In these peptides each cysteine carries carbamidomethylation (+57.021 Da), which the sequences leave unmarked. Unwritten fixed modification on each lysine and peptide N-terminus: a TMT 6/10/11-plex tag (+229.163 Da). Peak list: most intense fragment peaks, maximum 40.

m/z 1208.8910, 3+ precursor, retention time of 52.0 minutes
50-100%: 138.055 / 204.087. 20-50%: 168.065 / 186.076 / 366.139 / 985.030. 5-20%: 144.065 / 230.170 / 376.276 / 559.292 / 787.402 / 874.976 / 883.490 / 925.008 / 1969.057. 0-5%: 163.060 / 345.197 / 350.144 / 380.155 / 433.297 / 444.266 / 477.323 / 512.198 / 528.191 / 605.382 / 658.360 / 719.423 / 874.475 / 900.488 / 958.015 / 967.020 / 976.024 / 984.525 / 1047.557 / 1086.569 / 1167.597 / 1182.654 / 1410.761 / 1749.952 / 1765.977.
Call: DVDVELFNQTK with an N-glycan of about 1858 Da, composition not settled, taking the precursor as the M+1 isotope peak
Estimated probability: 90%
Measured neutral mass: 3623.651 Da
Peaks accounted for: 376.28 = y1; 477.32 = y2; 605.38 = y3; 719.42 = y4; 345.20 = b1; 444.27 = b2; 559.29 = b3; 658.36 = b4; 787.40 = b5; 900.49 = b6; 1047.56 = b7; 138.06 = HexNAc fragment; 144.07 = HexNAc fragment; 168.07 = HexNAc-2H2O; 186.08 = HexNAc-H2O; 204.09 = HexNAc; 366.14 = HexHexNAc; 512.20 = HexHexNAcFuc; 528.19 = Hex2HexNAc; 883.49 = Y0^2+; 985.03 = Y1^2+; 1086.57 = Y2^2+; 1167.60 = Y3^2+; 1765.98 = Y0; 1969.06 = Y1; 230.17 = cleaved tag

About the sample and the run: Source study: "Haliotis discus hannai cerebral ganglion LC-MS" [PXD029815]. Organism of origin: Haliotis discus hannai. Sample conditions: run type: fraction series; material: cerebral ganglion; time of day: 00:00 (group D) and 12:00 (group L) mixed in TMT set. Protein digestion was performed with trypsin. Which instrument and fragmentation? LTQ FT and HCD.